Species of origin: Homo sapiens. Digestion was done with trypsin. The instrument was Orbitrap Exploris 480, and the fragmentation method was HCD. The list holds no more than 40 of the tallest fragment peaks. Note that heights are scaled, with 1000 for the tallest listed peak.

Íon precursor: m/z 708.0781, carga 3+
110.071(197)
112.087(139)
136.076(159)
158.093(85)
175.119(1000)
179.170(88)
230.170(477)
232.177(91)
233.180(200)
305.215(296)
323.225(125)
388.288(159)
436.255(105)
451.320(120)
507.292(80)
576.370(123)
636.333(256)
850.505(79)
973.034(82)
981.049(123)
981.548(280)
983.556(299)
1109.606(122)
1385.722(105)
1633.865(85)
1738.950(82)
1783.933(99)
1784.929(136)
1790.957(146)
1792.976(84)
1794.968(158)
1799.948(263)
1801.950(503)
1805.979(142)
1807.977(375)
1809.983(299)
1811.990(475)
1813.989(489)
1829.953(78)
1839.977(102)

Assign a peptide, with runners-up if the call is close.
[+304.2071]-K[+304.2071]FEQMK[+304.2071]QDR (secure, 99%)

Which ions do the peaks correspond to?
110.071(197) [n/a]
112.087(139) [imm(R-NH3)]
136.076(159) [n/a]
158.093(85) [y1-NH3]
175.119(1000) [y1]
179.170(88) [n/a]
230.170(477) [n/a]
232.177(91) [n/a]
233.180(200) [n/a]
305.215(296) [whole tag]
323.225(125) [n/a]
388.288(159) [n/a]
436.255(105) [n/a]
451.320(120) [n/a]
507.292(80) [n/a]
576.370(123) [n/a]
636.333(256) [n/a]
850.505(79) [y4]
973.034(82) [n/a]
981.049(123) [n/a]
981.548(280) [y5]
983.556(299) [n/a]
1109.606(122) [y6]
1385.722(105) [y8]
1633.865(85) [n/a]
1738.950(82) [n/a]
1783.933(99) [n/a]
1784.929(136) [n/a]
1790.957(146) [n/a]
1792.976(84) [n/a]
1794.968(158) [n/a]
1799.948(263) [n/a]
1801.950(503) [n/a]
1805.979(142) [n/a]
1807.977(375) [n/a]
1809.983(299) [n/a]
1811.990(475) [n/a]
1813.989(489) [n/a]
1829.953(78) [n/a]
1839.977(102) [n/a]

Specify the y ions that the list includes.
y1, y4, y5, y6 and y8.

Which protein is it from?
Polyadenylate-binding protein 1 (PABPC1, P11940), residues 279 to 287.